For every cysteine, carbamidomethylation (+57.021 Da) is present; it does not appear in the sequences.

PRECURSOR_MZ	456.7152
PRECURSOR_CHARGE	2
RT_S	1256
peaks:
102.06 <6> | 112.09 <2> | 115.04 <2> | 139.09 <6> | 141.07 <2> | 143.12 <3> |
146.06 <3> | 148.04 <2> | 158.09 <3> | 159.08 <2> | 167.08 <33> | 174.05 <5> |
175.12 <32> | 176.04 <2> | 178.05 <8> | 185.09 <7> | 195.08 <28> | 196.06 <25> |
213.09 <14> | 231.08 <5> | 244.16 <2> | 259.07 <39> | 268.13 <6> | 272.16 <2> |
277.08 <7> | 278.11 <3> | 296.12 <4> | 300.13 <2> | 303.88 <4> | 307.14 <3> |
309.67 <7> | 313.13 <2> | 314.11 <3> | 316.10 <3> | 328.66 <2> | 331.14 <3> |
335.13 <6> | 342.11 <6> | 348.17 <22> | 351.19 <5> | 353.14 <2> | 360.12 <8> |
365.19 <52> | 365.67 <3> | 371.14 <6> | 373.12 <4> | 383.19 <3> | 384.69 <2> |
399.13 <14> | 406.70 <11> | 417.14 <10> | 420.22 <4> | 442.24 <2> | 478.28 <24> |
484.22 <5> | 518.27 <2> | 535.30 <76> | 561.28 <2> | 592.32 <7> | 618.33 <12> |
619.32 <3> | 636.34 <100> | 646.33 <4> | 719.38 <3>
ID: EM(ox)TGIW(kyn)R 55%; or EM(ox)TGLW(kyn)R 30%
Mass alone cannot separate the I and L versions.
Neutral mass: 911.416 Da
Annotated peaks (first sequence):
y1	175.12
y2	365.19
y3	478.28
y4	535.30
y5	636.34
b2	277.08
y1-NH3	158.09
y2-NH3	348.17
y4-NH3	518.27
y5-H2O	618.33
y5-NH3	619.32
y5-H2O++	309.67
y6-CH4SO	719.38
y6-H2O++	383.19
b2-CH4SO	213.09
b2-H2O	259.07
b3-H2O	360.12
b4-H2O	417.14
a1	102.06
TG-H2O internal	141.07
TG internal	159.08
TGI internal	272.16
immonium R-NH3	112.09

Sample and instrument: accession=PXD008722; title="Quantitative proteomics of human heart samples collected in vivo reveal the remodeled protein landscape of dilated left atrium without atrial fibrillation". Sample species: Homo sapiens. The sample: material: right atrium biopsy; clinical group: mitral valve regurgitation; fraction: 12. Digested with trypsin. The peptide ions were fragmented by HCD; the mass spectrometer was Q Exactive.